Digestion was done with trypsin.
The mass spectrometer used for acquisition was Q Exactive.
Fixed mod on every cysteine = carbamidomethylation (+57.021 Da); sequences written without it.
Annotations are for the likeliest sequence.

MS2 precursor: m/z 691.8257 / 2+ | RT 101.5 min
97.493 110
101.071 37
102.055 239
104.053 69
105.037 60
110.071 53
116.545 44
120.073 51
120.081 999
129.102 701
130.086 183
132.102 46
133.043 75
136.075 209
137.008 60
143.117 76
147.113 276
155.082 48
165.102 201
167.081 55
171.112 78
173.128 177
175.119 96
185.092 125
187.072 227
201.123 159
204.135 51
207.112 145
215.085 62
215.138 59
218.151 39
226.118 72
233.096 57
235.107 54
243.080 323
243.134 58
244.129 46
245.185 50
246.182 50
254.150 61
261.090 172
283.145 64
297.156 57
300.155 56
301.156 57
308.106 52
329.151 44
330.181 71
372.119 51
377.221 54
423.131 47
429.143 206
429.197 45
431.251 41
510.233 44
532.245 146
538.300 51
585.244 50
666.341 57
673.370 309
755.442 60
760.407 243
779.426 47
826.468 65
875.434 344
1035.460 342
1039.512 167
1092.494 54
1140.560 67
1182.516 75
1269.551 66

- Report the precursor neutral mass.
  1381.637 Da, obtained as 2 × (m/z − 1.00728).

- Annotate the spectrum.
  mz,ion
147.113,y1
246.182,y2
377.221,y3
673.370,y6
760.407,y7
875.434,y8
1035.460,y9
1182.516,y10
1269.551,y11
201.123,b2
129.102,y1-H2O
130.086,y1-NH3
330.181,b3-H2O
173.128,a2
297.156,PAQ internal
423.131,FCD internal
101.071,imm(Q)
104.053,imm(M)
120.081,imm(F)
133.043,imm(C(cam))

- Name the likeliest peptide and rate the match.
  {"LSFCDSPAQMVK": "secure"}

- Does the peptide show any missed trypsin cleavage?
  None were missed.

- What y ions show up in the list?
  y1, y2, y3, y6, y7, y8, y9, y10 and y11.

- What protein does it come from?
  BTB/POZ domain-containing protein 8 (C1H1orf146, A0A5F8A6B3, Macaca mulatta), residues 933 to 944 (other genes whose proteins hold it: 2).

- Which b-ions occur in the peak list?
  b2.